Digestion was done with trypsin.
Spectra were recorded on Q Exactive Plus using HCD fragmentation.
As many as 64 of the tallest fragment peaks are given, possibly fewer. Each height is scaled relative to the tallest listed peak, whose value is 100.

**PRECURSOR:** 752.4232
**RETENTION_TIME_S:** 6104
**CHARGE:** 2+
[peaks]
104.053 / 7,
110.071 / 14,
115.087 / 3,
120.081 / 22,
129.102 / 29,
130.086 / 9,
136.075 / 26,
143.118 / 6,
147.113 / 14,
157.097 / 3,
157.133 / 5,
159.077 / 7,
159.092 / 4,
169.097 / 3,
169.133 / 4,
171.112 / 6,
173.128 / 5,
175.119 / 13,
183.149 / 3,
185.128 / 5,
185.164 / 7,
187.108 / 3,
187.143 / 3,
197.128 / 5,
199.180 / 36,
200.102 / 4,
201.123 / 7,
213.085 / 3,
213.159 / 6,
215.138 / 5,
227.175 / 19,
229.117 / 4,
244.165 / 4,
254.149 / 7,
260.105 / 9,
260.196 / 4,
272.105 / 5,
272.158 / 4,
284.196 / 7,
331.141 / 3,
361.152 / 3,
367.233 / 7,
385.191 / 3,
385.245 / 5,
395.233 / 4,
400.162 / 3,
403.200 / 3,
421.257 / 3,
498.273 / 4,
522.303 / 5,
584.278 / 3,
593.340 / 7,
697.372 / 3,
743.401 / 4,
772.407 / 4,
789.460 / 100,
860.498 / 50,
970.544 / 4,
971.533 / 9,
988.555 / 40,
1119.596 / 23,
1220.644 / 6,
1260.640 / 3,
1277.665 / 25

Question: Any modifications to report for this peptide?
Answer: Negative.

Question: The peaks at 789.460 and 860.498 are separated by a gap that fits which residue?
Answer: With a residue mass of 71.037, alanine (A) matches the gap of 71.038.

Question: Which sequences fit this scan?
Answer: LLGTMQAPVATFVR (0.99)

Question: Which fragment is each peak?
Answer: 104.05 -> imm M; 120.08 -> imm F; 143.12 -> int. LG-28; 159.08 -> int. GT; 169.10 -> int. AP; 169.13 -> int. PV-28; 171.11 -> int. LG; 175.12 -> y1; 197.13 -> int. PV; 199.18 -> a2; 200.10 -> int. QA; 227.18 -> b2; 254.15 -> int. LGT-18; 260.11 -> int. MQ; 272.16 -> int. LGT; 284.20 -> b3; 331.14 -> int. MQA; 361.15 -> int. TMQ; 367.23 -> b4-18; 385.25 -> b4; 395.23 -> y7^2; 403.20 -> int. LGTM; 421.26 -> y3; 498.27 -> b5-18; 522.30 -> y4; 593.34 -> y5; 697.37 -> b7-18; 789.46 -> y7; 860.50 -> y8; 970.54 -> y9-18; 971.53 -> y9-17; 988.56 -> y9; 1119.60 -> y10; 1220.64 -> y11; 1260.64 -> y12-17; 1277.67 -> y12

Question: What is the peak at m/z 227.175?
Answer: That's b2 at m/z 227.175, in other words the first 2 residues (LL), charge 1+.

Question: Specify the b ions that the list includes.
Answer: b2, b3 and b4.

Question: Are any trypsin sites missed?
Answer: There are none.

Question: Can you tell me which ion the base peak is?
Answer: m/z 789.460 represents y7, namely the last 7 residues (PVATFVR), charge 1+.